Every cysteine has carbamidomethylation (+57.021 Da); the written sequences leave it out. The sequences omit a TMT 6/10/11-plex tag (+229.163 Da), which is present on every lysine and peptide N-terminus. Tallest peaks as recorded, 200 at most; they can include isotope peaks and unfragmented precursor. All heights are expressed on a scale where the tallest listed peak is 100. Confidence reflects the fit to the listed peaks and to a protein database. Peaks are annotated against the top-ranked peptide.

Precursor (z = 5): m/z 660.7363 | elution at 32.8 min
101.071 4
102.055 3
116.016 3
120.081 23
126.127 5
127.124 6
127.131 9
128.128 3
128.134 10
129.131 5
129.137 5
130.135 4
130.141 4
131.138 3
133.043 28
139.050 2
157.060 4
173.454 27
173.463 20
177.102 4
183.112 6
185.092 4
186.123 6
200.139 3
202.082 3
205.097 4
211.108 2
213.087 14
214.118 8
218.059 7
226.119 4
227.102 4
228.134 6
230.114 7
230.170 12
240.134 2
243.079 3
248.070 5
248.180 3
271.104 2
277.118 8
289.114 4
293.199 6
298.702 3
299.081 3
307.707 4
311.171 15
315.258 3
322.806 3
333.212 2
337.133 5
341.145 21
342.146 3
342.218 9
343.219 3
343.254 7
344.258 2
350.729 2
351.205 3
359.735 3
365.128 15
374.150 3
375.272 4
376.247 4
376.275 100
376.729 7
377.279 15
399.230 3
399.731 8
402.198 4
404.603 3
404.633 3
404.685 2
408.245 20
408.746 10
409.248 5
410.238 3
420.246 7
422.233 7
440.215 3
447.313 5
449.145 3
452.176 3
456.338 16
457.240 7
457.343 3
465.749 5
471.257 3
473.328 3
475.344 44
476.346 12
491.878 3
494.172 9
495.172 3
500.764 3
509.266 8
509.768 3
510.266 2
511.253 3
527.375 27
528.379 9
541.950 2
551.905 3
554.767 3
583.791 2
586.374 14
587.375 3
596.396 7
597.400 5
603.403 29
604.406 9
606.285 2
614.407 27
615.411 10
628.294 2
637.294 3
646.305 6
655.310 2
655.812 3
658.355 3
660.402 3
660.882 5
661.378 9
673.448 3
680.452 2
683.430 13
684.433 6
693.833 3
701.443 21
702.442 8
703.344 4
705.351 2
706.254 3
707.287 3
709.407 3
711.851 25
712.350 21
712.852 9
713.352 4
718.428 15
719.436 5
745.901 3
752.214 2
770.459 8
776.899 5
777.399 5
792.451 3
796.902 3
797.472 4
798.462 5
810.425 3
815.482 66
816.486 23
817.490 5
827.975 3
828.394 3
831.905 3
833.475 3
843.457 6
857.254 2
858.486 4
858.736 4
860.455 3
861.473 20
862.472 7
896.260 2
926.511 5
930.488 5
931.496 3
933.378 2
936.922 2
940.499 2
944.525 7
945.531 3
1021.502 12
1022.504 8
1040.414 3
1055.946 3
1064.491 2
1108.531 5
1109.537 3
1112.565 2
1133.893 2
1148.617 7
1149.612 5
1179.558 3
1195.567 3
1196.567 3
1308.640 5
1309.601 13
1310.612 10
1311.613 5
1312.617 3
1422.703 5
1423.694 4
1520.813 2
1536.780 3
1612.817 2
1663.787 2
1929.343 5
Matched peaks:
ion	m/z
y1 +K	376.275
y2 +V	475.344
y3 +Q	603.403
y4 +D	718.428
y5 +P	815.482
y5(2+)	408.245
y6 +E	944.525
y8 +GF	1148.617
y9 +C	1308.640
b1 +I	343.254
b2 +L	456.338
b3 +A	527.375
b4 +S	614.407
b5 +S	701.443
b6 +C	861.473
b7 +C	1021.502
b8 +S	1108.531
b9 +S	1195.567
b10 +N	1309.601
b11 +I	1422.703
y3-NH3	586.374
y4-NH3(2+)	351.205
y5-H2O	797.472
y5-NH3	798.462
y5-NH3(2+)	399.731
y6-H2O	926.511
y15-H2O(2+)	930.488
b4-H2O	596.396
b5-H2O	683.430
b6-H2O	843.457
a1	315.258
a5	673.448
a6	833.475
GF-CO internal	177.102
PD-CO internal	185.092
VN-CO internal	186.123
NI-CO internal	200.139
SN internal	202.082
GF internal	205.097
PD internal	213.087
VN internal	214.118
CG internal	218.059
EP internal	227.102
NI internal	228.134
SC internal	248.070
SSN-H2O internal	271.104
FE internal	277.118
SSN internal	289.114
PDQ internal	341.145
CGF internal	365.128
NVC internal	374.150
SSNI internal	402.198
PDQV internal	440.215
CSSN internal	449.145
CGFE internal	494.172
imm. Q	101.071
imm. E	102.055
imm. F	120.081
imm. C(cam)	133.043
intact tag	230.170
tag reporter	126.127
tag reporter	127.124
tag reporter	127.131
tag reporter	128.128
tag reporter	128.134
tag reporter	129.131
tag reporter	129.137
tag reporter	130.135
tag reporter	130.141
tag reporter	131.138
PDQ internal iso1	342.146
b1 iso1	344.258
y1 iso1	377.279
y5(2+) iso1	408.746
y5(2+) iso2	409.248
b2 iso1	457.343
y2 iso1	476.346
CGFE internal iso1	495.172
b3 iso1	528.379
y3-NH3 iso1	587.375
b4-H2O iso1	597.400
y3 iso1	604.406
b4 iso1	615.411
b5-H2O iso1	684.433
b5 iso1	702.442
y4 iso1	719.436
y5 iso1	816.486
y5 iso2	817.490
b6 iso1	862.472
y6 iso1	945.531
b7 iso1	1022.504
b8 iso1	1109.537
y8 iso1	1149.612
b9 iso1	1196.567
b10 iso1	1310.612
b10 iso2	1311.613
b10 iso3	1312.617
b11 iso1	1423.694
Top hit: ILASSCCSSNILGSVNVCGFEPDQVK (confidence 99%)
PTMs: only the fixed ones
Theoretical neutral mass: 3298.6402 Da
Bonds covered: 19 of 25
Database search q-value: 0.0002
Source protein: Outer dense fiber protein 1 (ODF1, Q14990)
Residues: 115-140
Organism: Homo sapiens
Stretches of unproven order: L12-V17, G19-F20

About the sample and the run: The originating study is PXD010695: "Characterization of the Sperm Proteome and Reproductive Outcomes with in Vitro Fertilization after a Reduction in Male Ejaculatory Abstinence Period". Sample: Homo sapiens. Experimental condition: material: sperm from semen; clinical group: normal. Peptides were generated by digestion with trypsin. Instrument: Orbitrap Fusion (fragmentation by HCD).